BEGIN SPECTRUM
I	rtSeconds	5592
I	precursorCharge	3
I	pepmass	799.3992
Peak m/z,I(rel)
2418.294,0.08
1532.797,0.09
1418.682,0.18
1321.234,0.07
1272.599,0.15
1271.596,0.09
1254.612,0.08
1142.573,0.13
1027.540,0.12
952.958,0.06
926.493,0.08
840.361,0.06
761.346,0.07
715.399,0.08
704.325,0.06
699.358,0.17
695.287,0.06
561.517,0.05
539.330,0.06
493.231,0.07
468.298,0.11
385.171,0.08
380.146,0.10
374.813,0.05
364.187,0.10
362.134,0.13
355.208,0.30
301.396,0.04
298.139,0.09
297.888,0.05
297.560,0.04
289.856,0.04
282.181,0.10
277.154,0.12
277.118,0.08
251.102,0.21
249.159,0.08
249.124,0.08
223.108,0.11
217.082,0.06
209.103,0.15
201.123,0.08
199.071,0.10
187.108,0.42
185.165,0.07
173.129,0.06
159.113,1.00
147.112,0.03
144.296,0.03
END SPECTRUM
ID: SVESYLVSLFEDTNLC[+57.0215]AIHAK
Chance of being right: 99%
Molecular formula: C106H166N26O35S
Calculated mass: 2395.1730 Da
Precursor error: +1.2 ppm
Intensity explained: 77%
Bond coverage: 11 of 20
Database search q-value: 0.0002
From protein: Histone H3 (MMYC01_209843, A0A175VQ23)
Specificity: one end was not made by the enzyme
Residues whose order the peaks leave open: S1-V2, E3-L9, N14-L15, H19-A20
Fragment annotation:
* 159.113 = a2+
* 187.108 = b2+
* 355.208 = y3+
* 251.102 = internal SY
* 1418.682 = y12+
* 699.358 = y6+
* 209.103 = internal HA
* 1142.573 = y10+
* 362.134 = internal ESY-H2O
* 277.154 = internal YL
* 1027.540 = y9+
* 468.298 = y4+
* 223.108 = internal SY-CO
* 380.146 = internal ESY
* 364.187 = internal SYL
* 199.071 = internal ES-H2O
* 1271.596 = y11+
* 298.139 = b3-H2O+
* 277.118 = internal FE
* 385.171 = b4-H2O+
* 1254.612 = b11+
* 249.159 = internal YL-CO
* 201.123 = y2-NH3+
* 249.124 = internal FE-CO
* 926.493 = y8+
* 493.231 = internal ESYL
* 539.330 = y5+
* 217.082 = internal ES
* 147.112 = y1+

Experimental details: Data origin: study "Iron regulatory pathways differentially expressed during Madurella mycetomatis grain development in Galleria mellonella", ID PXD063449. Sample source (organism): Madurella mycetomatis. The sample: strain: MM55; material: mycelia; treatment: iron limitation; time: 7 days; medium: iron-deplete yeast nitrogen base with glucose and glutamine, pH 6.5; extract: SDS lysate, FASP tryptic digest. Digest: trypsin. MS/MS on Q Exactive, fragmentation by HCD.